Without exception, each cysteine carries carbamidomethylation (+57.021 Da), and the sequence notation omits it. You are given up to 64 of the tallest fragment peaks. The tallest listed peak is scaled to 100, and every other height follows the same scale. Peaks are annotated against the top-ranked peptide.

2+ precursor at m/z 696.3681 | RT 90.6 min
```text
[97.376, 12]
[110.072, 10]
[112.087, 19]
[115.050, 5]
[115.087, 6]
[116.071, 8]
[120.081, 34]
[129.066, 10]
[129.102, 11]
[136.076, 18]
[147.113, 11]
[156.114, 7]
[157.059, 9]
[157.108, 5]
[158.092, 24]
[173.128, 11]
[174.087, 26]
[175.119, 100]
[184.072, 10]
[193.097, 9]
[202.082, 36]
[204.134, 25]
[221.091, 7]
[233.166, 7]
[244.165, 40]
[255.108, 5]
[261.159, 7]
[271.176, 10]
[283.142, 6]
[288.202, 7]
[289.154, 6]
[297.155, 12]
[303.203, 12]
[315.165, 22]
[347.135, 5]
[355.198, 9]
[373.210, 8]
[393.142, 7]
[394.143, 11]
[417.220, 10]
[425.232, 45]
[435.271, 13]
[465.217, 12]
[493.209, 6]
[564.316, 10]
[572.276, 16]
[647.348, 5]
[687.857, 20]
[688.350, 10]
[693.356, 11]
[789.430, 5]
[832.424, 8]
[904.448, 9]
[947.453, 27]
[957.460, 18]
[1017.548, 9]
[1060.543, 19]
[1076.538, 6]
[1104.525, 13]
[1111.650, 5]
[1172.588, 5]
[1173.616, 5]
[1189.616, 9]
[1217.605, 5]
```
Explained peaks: Imm-R-NH3 at 112.087 | Imm-F at 120.081 | y1-H2O at 157.108 | y1-NH3 at 158.092 | a2 at 174.087 | y1 at 175.119 | b2-H2O at 184.072 | b2 at 202.082 | int. FI-CO at 233.166 | int. FI at 261.159 | y2-NH3 at 271.176 | y2 at 288.202 | b3-H2O at 297.155 | b3 at 315.165 | y6(2+) at 425.232 | y3 at 435.271 | y4 at 564.316 | precursor-NH3(2+) at 687.857 | y5 at 693.356 | y6-NH3 at 832.424 | y7-NH3 at 947.453 | b8 at 957.460 | y8-NH3 at 1060.543 | a9 at 1076.538 | b9 at 1104.525 | y9-NH3 at 1173.616 | a10 at 1189.616 | b10 at 1217.605
Top candidate: NSLIDREEFIR 99%
Modifications: none
Formula: C60H98N18O20
Precursor error: +0.8 ppm
Matched intensity: 59%
Backbone bonds with an ion: 8 of 10
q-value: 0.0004
Source protein: EF-hand domain-containing protein (CHLRE_01g051050v5, A8HNF2)
Location: 241-251

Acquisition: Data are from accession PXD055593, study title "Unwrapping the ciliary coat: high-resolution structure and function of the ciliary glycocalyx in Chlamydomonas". The sample is from Chlamydomonas reinhardtii. Conditions of this sample: strain: M32; genotype: wild type; material: isolated cilia. The digestion used trypsin. Measured on Q Exactive HF (HCD).